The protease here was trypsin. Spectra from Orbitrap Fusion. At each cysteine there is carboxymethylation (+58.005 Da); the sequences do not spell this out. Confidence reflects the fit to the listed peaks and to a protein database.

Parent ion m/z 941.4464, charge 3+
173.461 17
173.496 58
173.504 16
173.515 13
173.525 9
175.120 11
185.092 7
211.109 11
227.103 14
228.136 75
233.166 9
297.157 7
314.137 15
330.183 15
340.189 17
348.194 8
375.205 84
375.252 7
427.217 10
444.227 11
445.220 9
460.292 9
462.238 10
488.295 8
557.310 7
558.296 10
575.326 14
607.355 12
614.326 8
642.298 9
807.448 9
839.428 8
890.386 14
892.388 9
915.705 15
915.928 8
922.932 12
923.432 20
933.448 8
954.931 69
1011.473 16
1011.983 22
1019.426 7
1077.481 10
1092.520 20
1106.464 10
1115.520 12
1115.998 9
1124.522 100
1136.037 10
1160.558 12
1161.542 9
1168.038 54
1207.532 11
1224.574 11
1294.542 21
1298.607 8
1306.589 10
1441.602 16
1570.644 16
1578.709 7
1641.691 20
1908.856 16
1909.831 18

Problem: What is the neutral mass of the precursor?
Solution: The neutral mass is 2821.317 Da, from (m/z − 1.00728) × 3.

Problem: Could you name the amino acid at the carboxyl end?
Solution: R = arginine.

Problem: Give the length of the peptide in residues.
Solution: Length: 26 residues.

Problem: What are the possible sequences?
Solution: LNFLSPELPAVAEFSTSETM(+15.99)GHSADR
How sure: 0.99

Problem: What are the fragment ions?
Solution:
mz,ion
175.120,y1
185.092,internal SP
211.109,b2-NH3
227.103,internal PE
228.136,b2
314.137,internal SPE
330.183,internal FLS-H2O
340.189,internal PEL
348.194,internal FLS
375.205,b3
460.292,a4
462.238,internal NFLS
488.295,b4
557.310,b5-H2O
558.296,b5-NH3
575.326,b5
642.298,y6
890.386,y8
922.932,y18-CH4SO^2
923.432,y18-CH4SO^2 M+1
954.931,y18^2
1011.473,y19^2
1011.983,y19^2 M+1
1019.426,y9
1092.520,y21-CH4SO^2
1106.464,y10
1115.520,y21-H2O^2
1115.998,y21-NH3^2
1124.522,y21^2
1136.037,y22-CH4SO^2
1168.038,y22^2
1224.574,y23^2
1294.542,y12
1441.602,y13
1570.644,y14
1641.691,y15
1908.856,y18

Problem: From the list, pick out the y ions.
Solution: y1, y6, y8, y9, y10, y12, y13, y14, y15, y18, y19, y21, y22 and y23.

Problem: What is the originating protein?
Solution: Trifunctional enzyme subunit beta, mitochondrial (HADHB, A0A8D1ME30), residues 241 to 266 (other genes whose proteins hold it: 1).

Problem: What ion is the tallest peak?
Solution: The peak at m/z 1124.522 is the ion y21^2, which here means the last 21 residues (PELPAVAEFSTSETMGHSADR), charge 2+.